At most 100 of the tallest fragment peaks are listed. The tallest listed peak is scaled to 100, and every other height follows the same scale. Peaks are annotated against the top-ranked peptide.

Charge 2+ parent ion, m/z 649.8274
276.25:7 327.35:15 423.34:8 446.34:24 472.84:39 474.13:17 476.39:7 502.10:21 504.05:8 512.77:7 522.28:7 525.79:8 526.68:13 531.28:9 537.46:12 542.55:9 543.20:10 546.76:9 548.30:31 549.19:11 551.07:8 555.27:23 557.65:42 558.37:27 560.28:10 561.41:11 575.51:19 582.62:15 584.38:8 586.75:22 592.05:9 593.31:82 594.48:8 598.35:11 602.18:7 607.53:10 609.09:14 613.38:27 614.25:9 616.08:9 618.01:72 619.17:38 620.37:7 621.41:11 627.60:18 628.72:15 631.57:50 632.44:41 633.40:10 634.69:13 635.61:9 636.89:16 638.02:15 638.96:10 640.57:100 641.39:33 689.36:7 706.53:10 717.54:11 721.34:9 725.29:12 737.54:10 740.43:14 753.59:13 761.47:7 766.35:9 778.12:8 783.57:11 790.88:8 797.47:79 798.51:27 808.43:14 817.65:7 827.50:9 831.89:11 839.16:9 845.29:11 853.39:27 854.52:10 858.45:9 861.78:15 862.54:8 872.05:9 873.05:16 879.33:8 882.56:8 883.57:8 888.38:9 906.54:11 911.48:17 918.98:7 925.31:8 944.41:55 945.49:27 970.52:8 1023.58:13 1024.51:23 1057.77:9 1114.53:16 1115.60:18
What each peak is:
276.25 → y2 +EK
446.34 → y4 +GL
593.31 → y5 +M[Oxidation]
740.43 → y6 +F
797.47 → y7 +G
944.41 → y8 +M[Oxidation]
472.84 → y8++
1114.53 → y10 +GL
557.65 → y10++
853.39 → b8
1023.58 → b10 +GL
584.38 → y11-H2O++
689.36 → b7-NH3
640.57 → precursor-H2O++
594.48 → y5 M+1
798.51 → y7 M+1
854.52 → b8 M+1
945.49 → y8 M+1
Peptide candidates:
#1 IAGLM[Oxidation]GFM[Oxidation]GLEK (secure, 99%)
Modifications: oxidation on M5 and oxidation on M8
Bond coverage: 7 of 11
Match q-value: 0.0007
Order not shown by the fragments: I1-A2, G3-L4, G9-L10, E11-K12

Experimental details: Species listed for the study: Bathymodiolus thermophilus and Bathymodiolus azoricus. Sample conditions: material: gill tissue. The protease used was trypsin. Low-resolution MS/MS; allow 0.5 m/z on fragment masses.